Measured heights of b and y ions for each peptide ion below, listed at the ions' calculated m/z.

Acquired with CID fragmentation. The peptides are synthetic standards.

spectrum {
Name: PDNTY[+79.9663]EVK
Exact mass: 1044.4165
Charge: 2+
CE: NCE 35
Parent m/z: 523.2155
peak_mz | Abundance | annotation
:-: | :-: | :-:
213.087 | 1899 | b2
246.181 | 5898 | y2
309.630 | 200 | y4 2+
327.130 | 1200 | b3
360.154 | 300 | y5 2+
375.224 | 500 | y3
417.176 | 400 | y6 2+
428.178 | 700 | b4
474.689 | 1500 | y7 2+
618.253 | 2200 | y4
671.207 | 900 | b5
719.301 | 2200 | y5
800.250 | 10000 | b6
833.344 | 5698 | y6
899.318 | 3000 | b7
948.371 | 4099 | y7
}

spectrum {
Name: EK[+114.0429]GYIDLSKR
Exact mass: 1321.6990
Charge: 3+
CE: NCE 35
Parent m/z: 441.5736
peak_mz | Abundance | annotation
:-: | :-: | :-:
175.119 | 1000 | y1
195.627 | 100 | y3 2+
215.108 | 200 | b3 2+
252.169 | 8799 | y4 2+
296.640 | 200 | b4 2+
303.214 | 500 | y2
309.682 | 4099 | y5 2+
353.182 | 800 | b5 2+
366.224 | 2200 | y6 2+
372.188 | 800 | b2
390.246 | 4399 | y3
410.695 | 900 | b6 2+
447.756 | 600 | y7 2+
467.237 | 200 | b7 2+
476.267 | 10000 | y8 2+
503.330 | 1600 | y4
574.801 | 4299 | b9 2+
592.273 | 200 | b4
597.336 | 3201 | y9 2+
618.357 | 3799 | y5
820.384 | 700 | b6
}

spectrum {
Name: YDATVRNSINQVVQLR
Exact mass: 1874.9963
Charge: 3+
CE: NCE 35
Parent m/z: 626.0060
peak_mz | Abundance | annotation
:-: | :-: | :-:
208.634 | 100 | y3 2+
258.169 | 200 | y4 2+
279.098 | 1400 | b2
288.203 | 600 | y2
350.135 | 400 | b3
353.680 | 100 | b6 2+
371.732 | 300 | y6 2+
410.701 | 200 | b7 2+
416.262 | 1801 | y3
428.754 | 2300 | y7 2+
451.182 | 400 | b4
454.217 | 700 | b8 2+
485.296 | 200 | y8 2+
510.759 | 2000 | b9 2+
515.330 | 10000 | y4
528.812 | 300 | y9 2+
550.251 | 700 | b5
567.781 | 1400 | b10 2+
585.833 | 600 | y10 2+
614.398 | 8799 | y5
631.810 | 800 | b11 2+
663.884 | 3501 | y11 2+
681.344 | 3301 | b12 2+
706.352 | 600 | b6
713.418 | 2300 | y12 2+
730.878 | 1000 | b13 2+
742.457 | 1899 | y6
763.942 | 2500 | y13 2+
794.908 | 600 | b14 2+
799.460 | 7202 | y14 2+
820.395 | 400 | b7
851.450 | 700 | b15 2+
856.500 | 5498 | y7
907.427 | 500 | b8
969.584 | 200 | y8
1020.511 | 2800 | b9
1134.554 | 300 | b10
}

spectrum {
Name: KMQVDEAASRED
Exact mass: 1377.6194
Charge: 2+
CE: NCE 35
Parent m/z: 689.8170
peak_mz | Abundance | annotation
:-: | :-: | :-:
260.143 | 1801 | b2
324.651 | 200 | y6 2+
388.201 | 600 | b3
401.692 | 200 | b7 2+
419.188 | 900 | y3
437.210 | 200 | b8 2+
487.270 | 1500 | b4
506.221 | 3201 | y4
558.777 | 3301 | b10 2+
560.249 | 300 | y10 2+
577.258 | 2800 | y5
602.297 | 5400 | b5
623.298 | 6201 | b11 2+
625.770 | 800 | y11 2+
648.295 | 5498 | y6
731.339 | 1200 | b6
777.337 | 9302 | y7
802.376 | 1500 | b7
873.413 | 1700 | b8
892.364 | 10000 | y8
960.445 | 400 | b9
991.433 | 7798 | y9
1116.547 | 100 | b10
1119.491 | 5801 | y10
1250.532 | 6499 | y11
}

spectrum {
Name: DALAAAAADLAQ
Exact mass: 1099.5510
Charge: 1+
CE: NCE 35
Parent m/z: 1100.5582
peak_mz | Abundance | annotation
:-: | :-: | :-:
442.230 | 200 | b5
513.267 | 300 | b6
584.304 | 900 | b7
588.299 | 200 | y6
655.341 | 1200 | b8
659.336 | 200 | y7
730.373 | 200 | y8
770.368 | 2500 | b9
883.452 | 7402 | b10
954.489 | 10000 | b11
}

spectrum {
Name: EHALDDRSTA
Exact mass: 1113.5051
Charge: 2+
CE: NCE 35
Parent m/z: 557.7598
peak_mz | Abundance | annotation
:-: | :-: | :-:
267.109 | 600 | b2
338.146 | 500 | b3
434.236 | 300 | y4
451.230 | 200 | b4
493.239 | 400 | y9 2+
513.236 | 500 | b9 2+
549.263 | 10000 | y5
566.257 | 100 | b5
664.290 | 1000 | y6
777.374 | 700 | y7
848.411 | 1400 | y8
}

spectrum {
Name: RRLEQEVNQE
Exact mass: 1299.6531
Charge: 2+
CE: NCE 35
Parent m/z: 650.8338
peak_mz | Abundance | annotation
:-: | :-: | :-:
276.119 | 454 | y2
313.210 | 682 | b2
342.201 | 909 | b5 2+
390.162 | 909 | y3
406.722 | 2500 | b6 2+
426.294 | 909 | b3
456.257 | 1591 | b7 2+
489.230 | 682 | y4
513.278 | 5908 | b8 2+
555.336 | 5000 | b4
572.783 | 3865 | y9 2+
577.307 | 10000 | b9 2+
683.395 | 454 | b5
746.332 | 909 | y6
812.437 | 1364 | b6
911.506 | 682 | b7
1144.559 | 454 | y9
}

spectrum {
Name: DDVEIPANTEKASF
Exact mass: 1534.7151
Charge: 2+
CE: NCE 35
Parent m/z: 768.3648
peak_mz | Abundance | annotation
:-: | :-: | :-:
231.061 | 100 | b2
253.118 | 300 | y2
330.130 | 300 | b3
398.695 | 200 | y7 2+
452.250 | 300 | y4
459.172 | 1700 | b4
482.740 | 200 | y9 2+
539.282 | 200 | y10 2+
572.256 | 3999 | b5
581.293 | 300 | y5
603.804 | 600 | y11 2+
606.791 | 100 | b11 2+
642.309 | 600 | b12 2+
653.338 | 700 | y12 2+
669.309 | 300 | b6
682.341 | 700 | y6
685.825 | 4600 | b13 2+
710.851 | 1300 | y13 2+
740.346 | 6299 | b7
796.384 | 300 | y7
854.389 | 300 | b8
867.421 | 200 | y8
955.437 | 200 | b9
964.473 | 10000 | y9
1077.557 | 1000 | y10
1084.479 | 200 | b10
1206.600 | 400 | y11
1212.574 | 200 | b11
1283.611 | 800 | b12
}

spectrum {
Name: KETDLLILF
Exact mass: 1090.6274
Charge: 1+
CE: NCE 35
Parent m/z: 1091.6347
peak_mz | Abundance | annotation
:-: | :-: | :-:
474.219 | 800 | b4
587.304 | 600 | b5
700.388 | 2200 | b6
813.472 | 7100 | b7
926.556 | 10000 | b8
}

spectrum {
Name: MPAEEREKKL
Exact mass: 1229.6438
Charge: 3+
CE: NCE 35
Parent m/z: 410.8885
peak_mz | Abundance | annotation
:-: | :-: | :-:
260.197 | 100 | y2
388.292 | 100 | y3
401.743 | 1100 | y6 2+
429.180 | 300 | b4
486.234 | 200 | b8 2+
501.783 | 1300 | y8 2+
550.282 | 10000 | b9 2+
}

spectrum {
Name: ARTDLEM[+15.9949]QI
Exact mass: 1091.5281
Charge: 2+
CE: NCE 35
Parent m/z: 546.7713
peak_mz | Abundance | annotation
:-: | :-: | :-:
228.146 | 600 | b2
260.160 | 1200 | y2
329.193 | 200 | b3
407.196 | 2400 | y3
417.195 | 3201 | b7 2+
444.220 | 800 | b4
481.224 | 10000 | b8 2+
511.253 | 200 | y8 2+
536.238 | 800 | y4
557.304 | 2700 | b5
649.323 | 300 | y5
686.347 | 4900 | b6
833.382 | 4299 | b7
865.397 | 700 | y7
961.441 | 1899 | b8
}

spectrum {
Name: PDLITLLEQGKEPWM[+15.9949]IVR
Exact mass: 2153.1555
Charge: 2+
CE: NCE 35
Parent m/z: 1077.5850
peak_mz | Abundance | annotation
:-: | :-: | :-:
653.387 | 2142 | b6
766.471 | 1428 | b7
817.439 | 10000 | y6
858.461 | 2142 | y14 2+
895.513 | 2142 | b8
915.003 | 714 | y15 2+
946.482 | 5000 | y7
971.545 | 5713 | y16 2+
1023.572 | 2142 | b9
1131.598 | 5000 | y9
1208.688 | 2856 | b11
1259.656 | 3572 | y10
1337.731 | 7856 | b12
1388.699 | 4285 | y11
1501.783 | 2856 | y12
1614.867 | 714 | y13
1715.915 | 1428 | y14
1980.051 | 1428 | b17
}

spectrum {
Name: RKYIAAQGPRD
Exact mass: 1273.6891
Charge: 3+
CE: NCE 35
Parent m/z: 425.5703
peak_mz | Abundance | annotation
:-: | :-: | :-:
134.045 | 300 | y1
143.105 | 200 | b2 2+
194.103 | 200 | y3 2+
222.614 | 200 | y4 2+
281.179 | 1100 | b4 2+
285.203 | 400 | b2
286.643 | 600 | y5 2+
290.146 | 200 | y2
316.698 | 800 | b5 2+
322.162 | 800 | y6 2+
352.216 | 1200 | b6 2+
357.680 | 300 | y7 2+
387.199 | 4199 | y3
414.222 | 2200 | y8 2+
416.245 | 3101 | b7 2+
444.220 | 10000 | y4
444.756 | 2900 | b8 2+
448.267 | 300 | b3
493.283 | 300 | b9 2+
495.754 | 300 | y9 2+
559.801 | 400 | y10 2+
561.351 | 1700 | b4
571.333 | 900 | b10 2+
572.279 | 5698 | y5
632.388 | 1801 | b5
643.316 | 2600 | y6
703.425 | 1000 | b6
714.353 | 1200 | y7
}